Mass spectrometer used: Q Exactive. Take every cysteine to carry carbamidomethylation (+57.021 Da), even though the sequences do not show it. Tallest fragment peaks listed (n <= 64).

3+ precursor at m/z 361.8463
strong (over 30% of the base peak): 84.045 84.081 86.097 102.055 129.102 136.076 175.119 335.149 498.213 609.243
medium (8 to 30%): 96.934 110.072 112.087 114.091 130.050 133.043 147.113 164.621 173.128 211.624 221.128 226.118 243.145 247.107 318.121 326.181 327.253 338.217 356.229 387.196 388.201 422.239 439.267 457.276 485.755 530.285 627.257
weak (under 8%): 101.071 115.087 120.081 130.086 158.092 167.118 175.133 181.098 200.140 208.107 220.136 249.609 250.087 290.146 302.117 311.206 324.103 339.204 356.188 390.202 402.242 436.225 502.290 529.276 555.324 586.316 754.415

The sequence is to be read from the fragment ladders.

Precursor m/z = 361.8463, charge = 3+, neutral mass = 1082.517 Da.

y series, read from the C-terminus, beginning at water plus a proton (19.018):
y1 175.119: +156.101 = R
y2 335.149: +160.030 = C(+57.02)
y3 498.213: +163.064 = Y
y4 627.257: +129.044 = E
Final y -> MH+: 456.27 = an unassigned stretch

The b series goes from the N-terminus, and its starting value is a proton (1.007):
b2 243.145: +242.138 = possibly E + L/I, or K + N
b3 356.229: +113.084 = L/I
b4 457.276: +101.047 = T
b5 586.316: +129.040 = E
From the final b ion to the whole peptide (MH+ minus water): 479.20 = an unassigned stretch

From these steps alone: <gap 242.138>LTEYCR. Any L could be I.

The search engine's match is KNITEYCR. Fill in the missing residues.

- KN: calculated 242.138, observed 242.138
Its calculated mass is 1082.518 Da, and the precursor gives 1082.517.

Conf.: very high
Fragment annotation: immonium Y = 136.076, immonium K-NH3 = 84.081, immonium L/I = 86.097, y3 = 498.213, y2 = 335.149, y1 = 175.119, immonium E-H2O = 84.045, immonium E = 102.055, y4-H2O = 609.243, y4 = 627.257, b3 = 356.229, b4-H2O = 439.267, b2-NH3 = 226.118, y2-NH3 = 318.121, b2 = 243.145, immonium R-NH3 = 112.087, immonium C(cam) = 133.043, b3-H2O = 338.217, b4 = 457.276, y1-NH3 = 158.092, y3^2+ = 249.609, b3-NH3 = 339.204, int(YC) = 324.103, b4-H2O^2+ = 220.136, b5 = 586.316